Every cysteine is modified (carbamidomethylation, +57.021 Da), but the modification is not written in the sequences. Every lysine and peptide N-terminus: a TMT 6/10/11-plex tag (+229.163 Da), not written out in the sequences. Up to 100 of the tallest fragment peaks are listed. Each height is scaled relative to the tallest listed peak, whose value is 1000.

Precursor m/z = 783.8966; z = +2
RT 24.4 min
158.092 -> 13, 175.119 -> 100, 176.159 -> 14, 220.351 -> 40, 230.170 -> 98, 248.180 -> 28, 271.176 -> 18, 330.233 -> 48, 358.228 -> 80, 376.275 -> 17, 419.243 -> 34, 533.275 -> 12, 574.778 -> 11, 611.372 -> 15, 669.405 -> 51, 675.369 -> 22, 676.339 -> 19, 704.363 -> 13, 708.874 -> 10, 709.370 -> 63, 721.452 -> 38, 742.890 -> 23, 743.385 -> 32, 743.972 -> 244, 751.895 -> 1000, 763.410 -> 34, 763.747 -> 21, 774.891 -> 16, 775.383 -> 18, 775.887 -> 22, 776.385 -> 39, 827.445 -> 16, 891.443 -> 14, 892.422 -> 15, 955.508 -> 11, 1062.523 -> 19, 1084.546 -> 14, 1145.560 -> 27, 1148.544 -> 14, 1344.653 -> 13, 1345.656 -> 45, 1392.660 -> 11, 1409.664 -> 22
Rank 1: QM(+15.99)GISEQEMLR (near certain, 99%)
Modifications: oxidation on M2; Theoretical neutral mass: 1565.7745 Da; Mass error: +2.7 ppm; Share of listed intensity explained: 70%; Neutral mass: 1565.779 Da; Order not fixed by the main ion series: G3-I4, S5-E6, Q7-E8, M9-L10
What each peak is: y1-NH3 at 158.09, y1 at 175.12, whole tag at 230.17, y2-NH3 at 271.18, a1 at 330.23, b1 at 358.23, y3 at 419.24, b4-CH4SO at 611.37, b4 at 675.37, y5 at 676.34, precursor-CH4SO^2 at 751.90, precursor-H2O^2 at 774.89, precursor-NH3^2 at 775.38, precursor-NH3^2+i at 775.89, precursor-NH3^2+2i at 776.39, b6-CH4SO at 827.45, b6 at 891.44, y7 at 892.42, b7-CH4SO at 955.51, y9 at 1062.52, b8-CH4SO at 1084.55, y10-CH4SO at 1145.56, b8 at 1148.54, b10 at 1392.66

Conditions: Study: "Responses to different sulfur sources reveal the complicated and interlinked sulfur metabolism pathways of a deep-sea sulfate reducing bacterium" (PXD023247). Sample source (organism): Oceanidesulfovibrio marinus. Experimental condition: run type: fraction series; strain: CS1; material: cells. The digesting enzyme was trypsin. MS2 spectra: HCD, acquired on Q Exactive Plus.